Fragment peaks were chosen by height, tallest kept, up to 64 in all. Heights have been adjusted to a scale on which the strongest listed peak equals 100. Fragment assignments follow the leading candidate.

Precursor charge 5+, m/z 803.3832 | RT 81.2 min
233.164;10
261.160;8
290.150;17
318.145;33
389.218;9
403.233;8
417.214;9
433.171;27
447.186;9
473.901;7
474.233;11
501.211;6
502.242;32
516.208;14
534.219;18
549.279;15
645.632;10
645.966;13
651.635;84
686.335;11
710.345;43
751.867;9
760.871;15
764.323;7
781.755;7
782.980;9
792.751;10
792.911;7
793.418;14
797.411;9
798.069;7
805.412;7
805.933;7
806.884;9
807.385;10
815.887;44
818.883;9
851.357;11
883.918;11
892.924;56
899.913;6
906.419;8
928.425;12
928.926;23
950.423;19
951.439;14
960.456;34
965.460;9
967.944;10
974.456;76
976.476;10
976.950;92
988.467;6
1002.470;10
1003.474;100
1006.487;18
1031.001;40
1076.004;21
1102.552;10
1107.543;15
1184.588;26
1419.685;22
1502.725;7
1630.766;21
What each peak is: 549.28 = y5+ | 686.34 = y6+ | 906.42 = y8+ | 1003.47 = y9+ | 502.24 = y9++ | 1102.55 = y10+ | 1419.69 = y13+ | 710.35 = y13++ | 473.90 = y13+++ | 760.87 = y14++ | 899.91 = y16++ | 928.43 = y17++ | 976.95 = y18++ | 651.64 = y18+++ | 501.21 = b4+ | 988.47 = b8+ | 1184.59 = b10+ | 1630.77 = b14+ | 815.89 = b14++ | 892.92 = b16++ | 974.46 = b17++ | 1031.00 = b18++ | 1502.73 = y14-H2O+ | 751.87 = y14-H2O++ | 967.94 = y18-H2O++ | 806.88 = b14-H2O++ | 883.92 = b16-H2O++ | 965.46 = b17-H2O++ | 318.15 = internal-PGY | 417.21 = internal-VPGY | 433.17 = internal-PGYD | 447.19 = internal-PGYE | 534.22 = internal-PGYDT | 474.23 = y13+++ iso1 | 807.39 = b14-H2O++ iso1 | 928.93 = y17++ iso1
Proposed sequence: EFSHMLSRPVPGYEPGYIPGYDTPGYVPGYHGPGYR
Probability: 90%
Molecular formula: C187H258N46O52S
Theoretical neutral mass: 4011.8679 Da
Share of listed intensity explained: 74%
Bond coverage: 16 of 35
Taxon: Homo sapiens
Precursor neutral mass: 4011.880 Da
Residues the ladder does not order: E1-H4, M5-R8, P9-V10, P11-E14, P15-G16, Y21-D22, P24-Y26, G29-Y30, G32-R36

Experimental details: Origin (species): Homo sapiens. The sample: strain: U87 glioma cell line; genotype: wild type (parental, without EGFRvIII); treatment: erlotinib; extract: phosphotyrosine immunoprecipitation. The proteins underwent trypsin digestion. Dissociation method: HCD.